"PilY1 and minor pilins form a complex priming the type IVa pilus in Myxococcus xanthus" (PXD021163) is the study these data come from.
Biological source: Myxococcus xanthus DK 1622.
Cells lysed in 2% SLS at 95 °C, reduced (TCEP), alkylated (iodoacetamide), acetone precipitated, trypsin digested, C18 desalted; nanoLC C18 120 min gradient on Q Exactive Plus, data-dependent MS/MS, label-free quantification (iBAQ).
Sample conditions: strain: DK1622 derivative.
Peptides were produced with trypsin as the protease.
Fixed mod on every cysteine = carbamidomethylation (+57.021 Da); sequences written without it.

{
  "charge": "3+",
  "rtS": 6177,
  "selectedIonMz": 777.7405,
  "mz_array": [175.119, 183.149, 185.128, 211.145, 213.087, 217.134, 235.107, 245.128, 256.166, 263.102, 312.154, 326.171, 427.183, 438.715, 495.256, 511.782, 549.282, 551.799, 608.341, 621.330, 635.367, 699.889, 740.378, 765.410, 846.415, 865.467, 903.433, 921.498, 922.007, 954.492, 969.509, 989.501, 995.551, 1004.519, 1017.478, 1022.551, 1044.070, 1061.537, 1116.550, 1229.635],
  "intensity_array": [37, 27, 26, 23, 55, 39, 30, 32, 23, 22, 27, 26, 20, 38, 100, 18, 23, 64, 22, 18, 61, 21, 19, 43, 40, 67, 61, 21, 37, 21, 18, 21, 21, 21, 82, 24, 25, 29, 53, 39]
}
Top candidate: LPDVDGALAHLLVNGPAELCTR, 99%
Modifications: only the fixed ones
Precursor mass error: -2.4 ppm
Share of listed intensity explained: 55%
Cleavages seen: 10 of 21
Source protein: Amidohydrolase domain protein (MXAN_5118, Q1D251)
Taxon: Myxococcus xanthus
Residues whose order the peaks leave open: L1-P2, V4-H10, P16-E18, L19-T21
Peak annotations: 175.119 [y1], 183.149 [a2], 185.128 [internal-AL], 211.145 [b2], 213.087 [internal-PD], 256.166 [internal-ALA], 312.154 [internal-PDV], 326.171 [b3], 427.183 [internal-PDVD], 495.256 [b10^2], 549.282 [y4], 551.799 [b11^2], 608.341 [b12^2], 846.415 [y7], 903.433 [y8], 989.501 [b10], 1017.478 [y9], 1116.550 [y10], 1229.635 [y11]